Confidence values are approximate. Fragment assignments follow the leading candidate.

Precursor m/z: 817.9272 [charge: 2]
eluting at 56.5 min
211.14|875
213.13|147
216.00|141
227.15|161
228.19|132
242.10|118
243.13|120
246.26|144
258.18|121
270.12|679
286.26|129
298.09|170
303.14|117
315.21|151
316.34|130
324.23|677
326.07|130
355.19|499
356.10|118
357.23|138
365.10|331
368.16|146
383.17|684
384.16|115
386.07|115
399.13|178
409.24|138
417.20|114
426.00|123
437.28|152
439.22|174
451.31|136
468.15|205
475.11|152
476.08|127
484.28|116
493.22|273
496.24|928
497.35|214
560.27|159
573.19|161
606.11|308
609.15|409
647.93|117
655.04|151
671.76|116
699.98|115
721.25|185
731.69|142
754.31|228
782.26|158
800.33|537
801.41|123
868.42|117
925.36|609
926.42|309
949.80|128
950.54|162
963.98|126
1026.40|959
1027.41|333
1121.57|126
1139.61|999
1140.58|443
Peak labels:
a3 242.10
b3 270.12
y3 365.10
b4 383.17
b4 13C 384.16
a5 468.15
y4 493.22
b5 496.24
b5 13C 497.35
y5 606.11
b6 609.15
y6 721.25
y7 868.42
y8 925.36
y8 13C 926.42
y9 1026.40
y9 13C 1027.41
y10 1139.61
y10 13C 1140.58
Leading candidate: GDPLILTGFDIQSMK
Conf.: 99%
PTMs: none
Calculated mass: 1633.8385 Da
Error: +0.8 ppm
Explained intensity: 50%
Bond coverage: 10 of 14
Protein: Putative hydrolase YbfO (ybfO, O31455)
Protein positions: 153-167
Observed mass: 1633.840 Da

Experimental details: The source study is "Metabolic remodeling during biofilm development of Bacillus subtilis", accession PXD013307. This one is from Bacillus subtilis subsp. subtilis NCIB 3610 = ATCC 6051 = DSM 10. Experimental condition: strain: NCIB 3610; material: pellicle biofilm cells; time: 28 h. Digestion was done with trypsin. Ion dissociation was performed by HCD. The fragment scans are low resolution (about ±0.5 m/z).